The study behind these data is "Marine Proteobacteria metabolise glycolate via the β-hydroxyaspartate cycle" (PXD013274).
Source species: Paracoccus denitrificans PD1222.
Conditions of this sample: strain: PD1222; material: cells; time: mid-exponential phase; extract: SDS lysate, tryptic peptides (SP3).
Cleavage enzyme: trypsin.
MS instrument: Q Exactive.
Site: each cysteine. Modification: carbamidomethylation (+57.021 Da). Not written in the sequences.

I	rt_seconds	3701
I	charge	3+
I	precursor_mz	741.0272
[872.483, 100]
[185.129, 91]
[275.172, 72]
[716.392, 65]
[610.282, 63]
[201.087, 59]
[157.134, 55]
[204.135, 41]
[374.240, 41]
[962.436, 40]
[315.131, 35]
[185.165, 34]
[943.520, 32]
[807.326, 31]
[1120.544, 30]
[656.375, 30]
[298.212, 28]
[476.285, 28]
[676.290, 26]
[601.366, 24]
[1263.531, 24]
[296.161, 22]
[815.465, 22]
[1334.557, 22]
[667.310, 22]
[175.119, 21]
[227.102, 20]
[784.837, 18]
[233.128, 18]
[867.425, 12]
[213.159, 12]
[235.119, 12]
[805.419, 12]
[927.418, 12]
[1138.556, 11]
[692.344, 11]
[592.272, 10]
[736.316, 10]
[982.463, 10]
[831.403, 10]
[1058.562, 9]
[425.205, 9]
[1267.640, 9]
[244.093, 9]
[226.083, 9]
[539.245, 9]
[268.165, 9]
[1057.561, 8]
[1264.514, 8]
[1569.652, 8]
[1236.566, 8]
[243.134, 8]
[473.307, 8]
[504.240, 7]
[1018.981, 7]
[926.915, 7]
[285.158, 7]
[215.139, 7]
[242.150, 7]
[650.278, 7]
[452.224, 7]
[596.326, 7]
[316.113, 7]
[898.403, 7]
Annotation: y1 +R (175.119); y4 +EEA (504.240); y6 +GD (676.290); y7 +M (807.326); y10²⁺ +NGV (539.245); y12 +GE (1263.531); y13 +A (1334.557); y14²⁺ +H (736.316); y15²⁺ +P (784.837); y17²⁺ +LN (898.403); y18²⁺ +G (926.915); y19²⁺ +A (962.436); y20²⁺ +I (1018.981); b2 +LA (185.129); b3 +I (298.212); a2 (157.134); IAG internal (242.150); GLN internal (285.158); y18²⁺ iso1 (927.418)
Candidate: LAIAGLNPHAGENGVMGDEEAR
Confidence: 99%
Calculated mass: 2220.0593 Da; Intensity explained: 30%; Bond coverage: 13 of 21; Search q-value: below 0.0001; Species: Paracoccus denitrificans; Measured neutral mass: 2220.060 Da; Stretches of unproven order: L1-A2, L6-N7, G11-E12, N13-V15, G17-D18, E19-A21